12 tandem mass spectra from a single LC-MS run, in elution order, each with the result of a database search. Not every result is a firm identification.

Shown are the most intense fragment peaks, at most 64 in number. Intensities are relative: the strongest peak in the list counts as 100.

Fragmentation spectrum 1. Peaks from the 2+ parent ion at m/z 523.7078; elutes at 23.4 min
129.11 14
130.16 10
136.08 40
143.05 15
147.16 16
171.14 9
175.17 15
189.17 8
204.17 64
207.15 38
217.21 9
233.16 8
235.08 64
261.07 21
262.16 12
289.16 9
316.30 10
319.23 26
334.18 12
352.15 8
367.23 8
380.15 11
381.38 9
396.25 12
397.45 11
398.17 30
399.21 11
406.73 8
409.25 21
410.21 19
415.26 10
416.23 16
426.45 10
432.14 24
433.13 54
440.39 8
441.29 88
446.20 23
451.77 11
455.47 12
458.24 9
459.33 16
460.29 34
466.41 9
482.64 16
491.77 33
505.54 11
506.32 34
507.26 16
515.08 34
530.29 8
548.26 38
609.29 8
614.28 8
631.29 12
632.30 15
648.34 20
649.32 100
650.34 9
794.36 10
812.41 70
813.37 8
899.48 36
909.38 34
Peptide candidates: {"M[Oxidation]SYTDNN[Deamidated]GK": "99%"}
Mods: oxidation on M1 and deamidation on N7
Calculated monoisotopic mass: 1045.4022 Da
Bonds covered: 8 of 8
Peaks accounted for: {"y6": 649.32, "y7": 812.41, "y2": 204.17, "b2": 235.08, "y4": 433.13, "immonium Y": 136.08, "a2": 207.15, "y5": 548.26, "y8": 899.48, "precursor-H2O^2": 515.08, "b3": 398.17, "y3": 319.23, "y4-NH3": 416.23, "y1": 147.16, "y6-NH3": 632.30, "y1-H2O": 129.11, "y6-H2O": 631.29, "b3-H2O": 380.15, "b3 M+1": 399.21, "y7-H2O": 794.36, "y6 M+1": 650.34, "y4^2 or b2-H2O": 217.21, "y5-H2O": 530.29, "b5": 614.28, "y7 M+1": 813.37, "y7^2": 406.73}

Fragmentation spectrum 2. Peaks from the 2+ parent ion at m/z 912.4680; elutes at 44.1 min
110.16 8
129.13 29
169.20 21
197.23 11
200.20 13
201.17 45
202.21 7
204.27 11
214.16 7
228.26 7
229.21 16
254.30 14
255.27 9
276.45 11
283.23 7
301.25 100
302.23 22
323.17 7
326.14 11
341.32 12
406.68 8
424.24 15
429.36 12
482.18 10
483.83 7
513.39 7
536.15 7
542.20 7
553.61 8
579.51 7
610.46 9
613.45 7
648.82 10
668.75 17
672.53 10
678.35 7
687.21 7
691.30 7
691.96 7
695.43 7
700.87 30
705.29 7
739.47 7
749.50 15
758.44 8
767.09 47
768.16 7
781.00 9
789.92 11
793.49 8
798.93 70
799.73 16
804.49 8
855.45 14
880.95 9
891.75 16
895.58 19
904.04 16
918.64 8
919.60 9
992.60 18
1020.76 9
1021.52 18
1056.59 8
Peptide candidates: {"NIPVGSTVHN[Deamidated]VEM[Oxidation]KPGK": "95%"}
Mods: deamidation on N10 and oxidation on M13
Calculated monoisotopic mass: 1822.9247 Da
Bonds covered: 11 of 16
Peaks accounted for: {"y3": 301.25, "y15^2": 798.93, "y13^2": 700.87, "y1-H2O": 129.13, "b4": 424.24, "y16^2": 855.45, "a2": 200.20, "y4": 429.36, "y2": 204.27, "y12^2": 672.53, "y8": 919.60, "b10": 1020.76, "y7": 804.49, "immonium H": 110.16, "y9": 1056.59, "y3-H2O": 283.23, "b2": 228.26, "y6": 705.29, "y13-H2O^2": 691.96}

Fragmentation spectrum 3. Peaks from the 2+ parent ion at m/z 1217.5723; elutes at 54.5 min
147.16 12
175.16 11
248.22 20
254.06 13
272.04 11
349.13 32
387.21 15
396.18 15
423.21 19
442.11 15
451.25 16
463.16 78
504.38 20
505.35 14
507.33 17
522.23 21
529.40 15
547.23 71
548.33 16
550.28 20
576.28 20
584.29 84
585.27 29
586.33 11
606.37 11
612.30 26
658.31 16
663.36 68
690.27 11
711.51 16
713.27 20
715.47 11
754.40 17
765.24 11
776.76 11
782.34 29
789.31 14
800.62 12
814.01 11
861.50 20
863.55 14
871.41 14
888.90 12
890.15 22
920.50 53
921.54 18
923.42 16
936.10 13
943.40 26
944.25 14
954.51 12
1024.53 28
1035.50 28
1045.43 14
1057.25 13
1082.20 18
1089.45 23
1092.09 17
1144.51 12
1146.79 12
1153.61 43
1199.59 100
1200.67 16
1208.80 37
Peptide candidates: {"VGDDYYSATQNK[Carbamidomethyl]DGSISINTTK": "70%", "another sequence or form": "30%"}
Peaks accounted for: {"y4": 463.16, "y6": 663.36, "y9": 920.50, "precursor-H2O^2": 1208.80, "y3": 349.13, "b7-H2O": 782.34, "y18^2": 1024.53, "y10": 1035.50, "a5": 522.23, "y2": 248.22, "b6": 713.27, "b5": 550.28, "y16^2": 861.50, "y5": 576.28, "y19^2": 1082.20, "y9 M+1": 921.54, "b4": 387.21, "y8": 863.55, "b8": 871.41, "b3-H2O": 254.06, "y1": 147.16, "b3": 272.04}

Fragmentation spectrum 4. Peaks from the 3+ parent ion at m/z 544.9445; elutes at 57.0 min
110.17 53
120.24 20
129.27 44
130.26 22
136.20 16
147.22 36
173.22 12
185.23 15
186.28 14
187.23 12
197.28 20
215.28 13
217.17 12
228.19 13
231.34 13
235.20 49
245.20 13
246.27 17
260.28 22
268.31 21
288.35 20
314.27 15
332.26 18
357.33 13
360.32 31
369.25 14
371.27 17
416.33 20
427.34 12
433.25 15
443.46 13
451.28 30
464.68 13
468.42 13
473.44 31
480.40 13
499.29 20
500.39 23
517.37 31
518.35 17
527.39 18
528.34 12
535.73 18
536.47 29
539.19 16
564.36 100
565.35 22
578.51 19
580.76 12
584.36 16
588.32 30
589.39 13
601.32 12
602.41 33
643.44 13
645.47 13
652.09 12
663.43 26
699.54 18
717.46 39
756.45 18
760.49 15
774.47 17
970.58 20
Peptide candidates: {"HPSEIVN[Ammonia-loss]VGDEINVK": "75%", "another sequence or form": "25%"}
Peaks accounted for: {"b5": 564.36, "immonium H": 110.17, "b2": 235.20, "y1-H2O": 129.27, "y6": 717.46, "y1": 147.22, "y5": 602.41, "y3": 360.32, "y4": 473.44, "b4": 451.28, "b6": 663.43, "b5 M+1": 565.35, "y9": 970.58, "b6^2": 332.26, "y2": 246.27, "y7": 774.47, "precursor-H2O^3": 539.19, "b4-H2O": 433.25, "b7": 760.49, "b2-H2O": 217.17, "b11^2": 580.76}

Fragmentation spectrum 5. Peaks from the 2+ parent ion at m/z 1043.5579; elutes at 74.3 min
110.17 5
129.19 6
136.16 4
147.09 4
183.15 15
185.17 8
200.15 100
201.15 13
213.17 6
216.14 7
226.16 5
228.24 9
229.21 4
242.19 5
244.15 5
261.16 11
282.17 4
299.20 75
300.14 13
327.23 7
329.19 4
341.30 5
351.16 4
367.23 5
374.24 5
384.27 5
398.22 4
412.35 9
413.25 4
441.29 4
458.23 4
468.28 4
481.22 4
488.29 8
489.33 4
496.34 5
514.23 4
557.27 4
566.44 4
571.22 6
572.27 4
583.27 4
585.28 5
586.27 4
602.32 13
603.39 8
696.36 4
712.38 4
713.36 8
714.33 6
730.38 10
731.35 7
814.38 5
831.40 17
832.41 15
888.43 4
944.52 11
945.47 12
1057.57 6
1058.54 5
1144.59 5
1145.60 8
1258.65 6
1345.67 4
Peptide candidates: {"AQVINTNSLSLITQNN[Deamidated]INK": "55%", "AQVINTNSLSLLTQ[Deamidated]NNLNK": "20%", "AQVINTNSLSLITQN[Deamidated]NINK": "15%", "AQVINTNSLSLITQ[Deamidated]NNINK": "10%"}
Peaks accounted for under the best match: {"b2": 200.15, "b3": 299.20, "b2-NH3": 183.15, "y7": 832.41, "y8": 945.47, "y2": 261.16, "y13^2": 730.38, "b4": 412.35, "y10": 1145.60, "y6": 731.35, "y1-H2O": 129.19, "y11": 1258.65, "a4": 384.27, "y2-NH3": 244.15, "y3": 374.24, "y7-H2O": 814.38, "y5-H2O": 585.28, "b3-NH3": 282.17, "y1": 147.09, "y12": 1345.67}

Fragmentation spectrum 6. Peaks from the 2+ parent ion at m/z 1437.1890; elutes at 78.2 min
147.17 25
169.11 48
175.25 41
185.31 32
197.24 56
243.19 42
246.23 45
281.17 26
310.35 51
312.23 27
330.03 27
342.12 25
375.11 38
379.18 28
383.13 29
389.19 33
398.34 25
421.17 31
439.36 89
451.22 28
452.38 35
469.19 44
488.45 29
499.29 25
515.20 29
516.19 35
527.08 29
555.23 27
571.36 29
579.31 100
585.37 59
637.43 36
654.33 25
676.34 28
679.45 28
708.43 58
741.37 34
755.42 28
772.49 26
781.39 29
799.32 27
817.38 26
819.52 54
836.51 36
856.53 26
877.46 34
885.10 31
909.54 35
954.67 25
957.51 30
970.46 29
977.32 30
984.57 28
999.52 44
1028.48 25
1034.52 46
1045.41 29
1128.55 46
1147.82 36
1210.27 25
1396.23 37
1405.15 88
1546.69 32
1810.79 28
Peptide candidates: {"[Delta:H(2)C(2)]-AVIESENSAERDQLLENLQEGM[Oxidation]EVK": "80%", "another sequence or form": "20%"}
Peaks accounted for: {"y5": 579.31, "b4": 439.36, "y6": 708.43, "b2": 197.24, "b3": 310.35, "a2": 169.11, "y2": 246.23, "y7": 836.51, "b6-H2O": 637.43, "b9-H2O or y15^2": 909.54, "y13": 1546.69, "b8": 856.53, "y1": 147.17, "a10": 1028.48}

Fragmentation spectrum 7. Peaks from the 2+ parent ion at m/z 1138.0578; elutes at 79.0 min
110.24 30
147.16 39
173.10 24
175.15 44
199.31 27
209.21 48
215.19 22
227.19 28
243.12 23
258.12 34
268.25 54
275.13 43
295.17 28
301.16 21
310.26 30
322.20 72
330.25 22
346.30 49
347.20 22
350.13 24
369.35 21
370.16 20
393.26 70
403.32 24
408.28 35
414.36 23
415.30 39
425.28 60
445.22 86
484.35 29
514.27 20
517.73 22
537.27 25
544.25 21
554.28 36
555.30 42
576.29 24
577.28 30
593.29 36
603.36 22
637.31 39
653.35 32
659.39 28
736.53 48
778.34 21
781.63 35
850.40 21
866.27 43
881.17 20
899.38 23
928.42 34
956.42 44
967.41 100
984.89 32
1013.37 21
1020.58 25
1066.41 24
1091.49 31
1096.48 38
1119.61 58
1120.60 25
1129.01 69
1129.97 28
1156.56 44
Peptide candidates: {"LLWM[Dioxidation]QDHYPLTADDVVAQK": "50%", "LLW[Dioxidation]MQDHYPLTADDVVAQK": "40%"}
Peaks accounted for under the best match: {"y4": 445.22, "precursor-H2O^2": 1129.01, "b8": 1119.61, "y3": 346.30, "b2-H2O": 209.21, "y11": 1156.56, "b7": 956.42, "y2": 275.13, "y1": 147.16, "immonium H": 110.24, "y6": 659.39, "b2": 227.19, "a2": 199.31, "b8 M+1": 1120.60, "b4": 576.29, "y15^2": 850.40, "y5": 544.25}

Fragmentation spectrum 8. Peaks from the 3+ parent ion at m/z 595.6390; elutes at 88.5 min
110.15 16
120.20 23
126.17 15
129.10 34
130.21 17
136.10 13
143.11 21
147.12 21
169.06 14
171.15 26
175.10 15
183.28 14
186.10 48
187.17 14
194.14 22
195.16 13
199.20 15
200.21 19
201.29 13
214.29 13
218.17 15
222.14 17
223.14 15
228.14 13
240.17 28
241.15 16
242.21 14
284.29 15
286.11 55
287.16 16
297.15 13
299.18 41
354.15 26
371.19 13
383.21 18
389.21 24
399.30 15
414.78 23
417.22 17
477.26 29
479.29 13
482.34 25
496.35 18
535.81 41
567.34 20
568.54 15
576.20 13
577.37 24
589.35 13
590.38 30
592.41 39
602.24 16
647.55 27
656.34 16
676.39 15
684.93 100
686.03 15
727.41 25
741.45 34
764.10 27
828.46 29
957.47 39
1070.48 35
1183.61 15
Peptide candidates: {"[Acetyl]-M[Oxidation]NIGQILETHLGMAAK": "85%", "another sequence or form": "15%"}
Mods: acetylation on the N-terminus and oxidation on M1
Calculated monoisotopic mass: 1783.8961 Da
Bonds covered: 11 of 15
Peaks accounted for: {"y13^2": 684.93, "b2-H2O": 286.11, "y10^2": 535.81, "y11^2": 592.41, "y9 or b8": 957.47, "y10": 1070.48, "y1-H2O": 129.10, "y14^2": 741.45, "y6": 590.38, "y8 or b7": 828.46, "y5": 477.26, "y12-H2O^2": 647.55, "y7": 727.41, "a3": 389.21, "y8^2": 414.78, "y1": 147.12, "b3": 417.22, "y12^2": 656.34, "immonium H": 110.15, "b5": 602.24, "y2": 218.17, "y11": 1183.61, "y9^2 or b8^2": 479.29}

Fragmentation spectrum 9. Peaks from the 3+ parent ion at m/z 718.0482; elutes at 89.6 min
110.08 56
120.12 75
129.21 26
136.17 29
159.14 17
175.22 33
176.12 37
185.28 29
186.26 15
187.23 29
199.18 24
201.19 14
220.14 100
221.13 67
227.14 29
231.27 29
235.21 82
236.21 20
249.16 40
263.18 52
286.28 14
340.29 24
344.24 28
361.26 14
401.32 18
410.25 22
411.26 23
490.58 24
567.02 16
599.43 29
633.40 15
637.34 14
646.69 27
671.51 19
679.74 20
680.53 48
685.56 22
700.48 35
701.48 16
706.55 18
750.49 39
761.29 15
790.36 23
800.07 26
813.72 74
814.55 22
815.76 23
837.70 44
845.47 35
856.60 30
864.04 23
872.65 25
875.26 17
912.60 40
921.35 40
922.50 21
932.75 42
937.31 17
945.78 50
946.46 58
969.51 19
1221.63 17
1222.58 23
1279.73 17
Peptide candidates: {"[Delta:H(2)C(2)]-VHFISALHGSGVGNLFESVR": "60%", "another sequence or form": "40%"}
Peaks accounted for: {"a2": 235.21, "immonium F": 120.12, "immonium H": 110.08, "b2": 263.18, "y18^2": 945.78, "y8": 921.35, "y6": 750.49, "y1": 175.22, "y3-NH3": 344.24, "y16^2": 815.76, "b3": 410.25, "y8 M+1": 922.50, "y13^2": 679.74, "y12": 1221.63, "b11^2": 567.02, "y3": 361.26, "y5": 637.34}

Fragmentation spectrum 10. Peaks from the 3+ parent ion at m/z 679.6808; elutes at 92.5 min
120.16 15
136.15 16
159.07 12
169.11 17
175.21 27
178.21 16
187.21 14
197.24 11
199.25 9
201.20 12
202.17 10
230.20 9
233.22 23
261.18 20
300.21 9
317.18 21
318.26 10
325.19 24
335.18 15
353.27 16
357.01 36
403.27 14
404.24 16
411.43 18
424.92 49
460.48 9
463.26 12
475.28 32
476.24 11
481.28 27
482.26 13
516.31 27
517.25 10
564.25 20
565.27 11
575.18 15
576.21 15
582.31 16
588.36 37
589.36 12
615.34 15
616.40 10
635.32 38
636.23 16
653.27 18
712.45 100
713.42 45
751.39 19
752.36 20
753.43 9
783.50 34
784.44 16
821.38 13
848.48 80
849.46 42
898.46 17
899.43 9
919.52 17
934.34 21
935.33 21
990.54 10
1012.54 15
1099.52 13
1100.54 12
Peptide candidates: {"[Acetyl]-YFQTAVSVSNDAPVLLDR": "85%", "another sequence or form": "15%"}
Mods: acetylation on the N-terminus
Calculated monoisotopic mass: 2036.0215 Da
Bonds covered: 14 of 17
Peaks accounted for: {"y6": 712.45, "y6 M+1": 713.42, "b5-H2O": 635.32, "y6^2": 357.01, "y7": 783.50, "y1": 175.21, "y4": 516.31, "b3": 481.28, "a2": 325.19, "b4-H2O": 564.25, "b6": 752.36, "b5": 653.27, "y8": 898.46, "immonium Y": 136.15, "b4": 582.31, "y7 M+1": 784.44, "b2": 353.27, "b2-H2O": 335.18, "y9": 1012.54, "immonium F": 120.16, "y5": 615.34, "y3": 403.27, "y10": 1099.52, "b7-H2O": 821.38, "y10 M+1": 1100.54, "y4 M+1": 517.25, "y8 M+1": 899.43, "b6 M+1": 753.43}

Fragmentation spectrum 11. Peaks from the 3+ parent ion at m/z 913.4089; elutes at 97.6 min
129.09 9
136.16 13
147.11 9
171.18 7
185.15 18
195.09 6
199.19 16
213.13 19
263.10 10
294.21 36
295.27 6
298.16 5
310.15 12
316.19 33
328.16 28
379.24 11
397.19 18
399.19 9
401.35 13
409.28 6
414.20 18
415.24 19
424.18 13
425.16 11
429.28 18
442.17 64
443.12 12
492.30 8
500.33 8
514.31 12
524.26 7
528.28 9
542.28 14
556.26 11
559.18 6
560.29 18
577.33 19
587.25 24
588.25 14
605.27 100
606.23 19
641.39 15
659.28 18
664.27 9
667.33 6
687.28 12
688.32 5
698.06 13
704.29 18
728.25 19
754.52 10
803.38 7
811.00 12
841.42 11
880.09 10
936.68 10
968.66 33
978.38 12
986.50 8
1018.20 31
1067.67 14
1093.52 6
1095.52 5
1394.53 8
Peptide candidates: {"[Delta:H(2)C(2)]-EGDNYVVLSDILGDEDHLGDM[Oxidation]DFK": "85%", "another sequence or form": "15%"}
Mods: an acetaldehyde adduct on the N-terminus and oxidation on M21
Calculated monoisotopic mass: 2737.2065 Da
Bonds covered: 17 of 23
Peaks accounted for: {"b5": 605.27, "b4": 442.17, "y2": 294.21, "y17^2": 968.66, "y18^2": 1018.20, "b3": 328.16, "b5-H2O": 587.25, "b2": 213.13, "y6": 728.25, "b5 M+1": 606.23, "b6": 704.29, "a2": 185.15, "a4": 414.20, "y19^2": 1067.67, "immonium Y": 136.16, "b4-H2O": 424.18, "y12^2": 698.06, "b4 M+1": 443.12, "y14^2": 811.00, "b6-NH3": 687.28, "y8": 978.38, "b3-H2O": 310.15, "y4": 556.26, "y7": 841.42, "y13^2": 754.52, "y1": 147.11, "y1-H2O": 129.09, "b9-NH3": 986.50, "y12": 1394.53, "b7": 803.38, "b2-H2O": 195.09, "y3": 409.28, "y9": 1093.52, "b6-NH3 M+1": 688.32}

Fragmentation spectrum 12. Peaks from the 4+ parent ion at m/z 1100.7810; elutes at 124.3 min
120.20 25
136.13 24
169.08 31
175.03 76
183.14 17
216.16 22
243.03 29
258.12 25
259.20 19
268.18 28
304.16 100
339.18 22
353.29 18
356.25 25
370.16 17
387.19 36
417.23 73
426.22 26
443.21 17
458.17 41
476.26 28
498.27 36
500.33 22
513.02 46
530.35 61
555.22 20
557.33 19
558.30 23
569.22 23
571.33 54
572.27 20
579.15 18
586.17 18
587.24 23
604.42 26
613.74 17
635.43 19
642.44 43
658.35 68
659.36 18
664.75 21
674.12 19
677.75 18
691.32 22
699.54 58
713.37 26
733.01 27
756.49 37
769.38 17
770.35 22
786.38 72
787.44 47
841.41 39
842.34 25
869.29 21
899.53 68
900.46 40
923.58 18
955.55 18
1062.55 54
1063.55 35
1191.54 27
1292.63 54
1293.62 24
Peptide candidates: {"APVW[Trp->Kynurenin]LAAQNSLNQLSEQC[Carbamidomethyl]GEEFTSSQEVTEYLQQLLER": "40%", "another sequence or form": "60%"}
Peaks accounted for: {"y2": 304.16, "y1": 175.03, "y3": 417.23, "y6": 786.38, "y5": 658.35, "y7": 899.53, "y4": 530.35, "b13^2": 699.54, "b5": 571.33, "y8": 1062.55, "y10": 1292.63, "y6 M+1": 787.44, "b6": 642.44, "b4": 458.17, "y7 M+1": 900.46, "b8": 841.41, "y8 M+1": 1063.55, "b2": 169.08, "b3": 268.18, "y9": 1191.54, "b7": 713.37, "b8 M+1": 842.34, "immonium F": 120.20, "y10 M+1": 1293.62, "immonium Y": 136.13, "b5 M+1": 572.27, "b12^2": 635.43, "y5 M+1": 659.36, "b9": 955.55, "y6-NH3": 769.38}

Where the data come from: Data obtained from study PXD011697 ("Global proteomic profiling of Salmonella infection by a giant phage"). Sample conditions: organism: Salmonella enterica serovar Typhimurium; material: cells; medium: M9CA medium with glucose. The protein sample was treated with trypsin for digestion. MS used: Orbitrap Fusion Lumos. Fragment masses are of low resolution, good to about 0.5 m/z.